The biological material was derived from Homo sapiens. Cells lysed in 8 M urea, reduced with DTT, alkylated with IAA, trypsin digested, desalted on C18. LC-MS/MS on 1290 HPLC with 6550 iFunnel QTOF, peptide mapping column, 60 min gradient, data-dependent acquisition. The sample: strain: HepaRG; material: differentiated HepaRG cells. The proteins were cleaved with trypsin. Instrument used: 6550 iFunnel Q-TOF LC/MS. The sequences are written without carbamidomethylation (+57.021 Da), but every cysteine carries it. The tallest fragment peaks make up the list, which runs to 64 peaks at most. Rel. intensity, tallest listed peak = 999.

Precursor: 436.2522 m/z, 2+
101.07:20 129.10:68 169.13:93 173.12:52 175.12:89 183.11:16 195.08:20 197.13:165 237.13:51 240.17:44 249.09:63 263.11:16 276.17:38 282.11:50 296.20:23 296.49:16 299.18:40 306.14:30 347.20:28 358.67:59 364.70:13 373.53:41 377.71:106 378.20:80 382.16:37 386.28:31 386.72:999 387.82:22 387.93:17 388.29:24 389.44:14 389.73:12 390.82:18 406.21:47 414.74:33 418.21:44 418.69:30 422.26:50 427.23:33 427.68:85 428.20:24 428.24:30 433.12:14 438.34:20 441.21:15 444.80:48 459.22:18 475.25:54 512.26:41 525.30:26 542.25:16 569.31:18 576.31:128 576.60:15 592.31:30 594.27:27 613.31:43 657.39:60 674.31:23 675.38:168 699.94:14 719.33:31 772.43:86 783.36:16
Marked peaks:
386.72	y7(2+)
675.38	y6
197.13	b2
377.71	y7-H2O(2+)
169.13	a2
175.12	y1
772.43	y7
378.20	y7-NH3(2+)
276.17	y2
347.20	y3
525.30	b5
459.22	y4-NH3
Possible peptides:
1) VPKAEATR (confidence 0.95)
Elemental formula: C37H66N12O12; Calculated mass: 870.4923 Da; Mass error: -2.8 ppm; Share of listed intensity explained: 51%; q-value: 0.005; Protein's organism: Homo sapiens